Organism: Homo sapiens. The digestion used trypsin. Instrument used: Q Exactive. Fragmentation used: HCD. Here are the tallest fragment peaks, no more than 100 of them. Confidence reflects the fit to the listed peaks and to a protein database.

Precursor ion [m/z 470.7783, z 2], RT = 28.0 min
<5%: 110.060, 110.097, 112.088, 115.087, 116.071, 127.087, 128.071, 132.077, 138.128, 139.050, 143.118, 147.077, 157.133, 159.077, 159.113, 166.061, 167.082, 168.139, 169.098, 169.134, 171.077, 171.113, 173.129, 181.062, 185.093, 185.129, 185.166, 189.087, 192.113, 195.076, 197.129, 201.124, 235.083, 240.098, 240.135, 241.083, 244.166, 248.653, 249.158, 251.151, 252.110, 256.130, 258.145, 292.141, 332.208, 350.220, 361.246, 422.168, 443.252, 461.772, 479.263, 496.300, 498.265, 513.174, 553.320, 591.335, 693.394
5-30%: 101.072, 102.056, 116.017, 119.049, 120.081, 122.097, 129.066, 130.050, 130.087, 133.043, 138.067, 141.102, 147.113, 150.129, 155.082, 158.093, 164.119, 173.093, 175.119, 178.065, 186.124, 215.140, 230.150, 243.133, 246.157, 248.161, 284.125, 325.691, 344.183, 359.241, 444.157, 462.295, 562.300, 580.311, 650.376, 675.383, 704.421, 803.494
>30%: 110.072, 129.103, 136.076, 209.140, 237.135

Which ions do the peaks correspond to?
147.113: y1
248.161: y2
361.246: y3
462.295: y4
591.335: y5
704.421: y6
803.494: y7
237.135: b2
350.220: b3
479.263: b4
240.135: b4++
580.311: b5
693.394: b6
129.103: y1-H2O
130.087: y1-NH3
230.150: y2-H2O
332.208: b3-H2O
562.300: b5-H2O
675.383: b6-H2O
209.140: a2
461.772: p-H2O++
344.183: internal IET
443.252: internal VIET
102.056: imm(E)
110.072: imm(H)

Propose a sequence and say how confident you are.
HVIETLTK
Probability correct: 99%

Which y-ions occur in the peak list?
y1, y2, y3, y4, y5, y6 and y7.

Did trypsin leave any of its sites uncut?
Missed sites: 0.

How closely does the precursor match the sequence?
Computed m/z 470.7767, giving +3.3 ppm error.

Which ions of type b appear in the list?
b2, b3, b4, b5 and b6.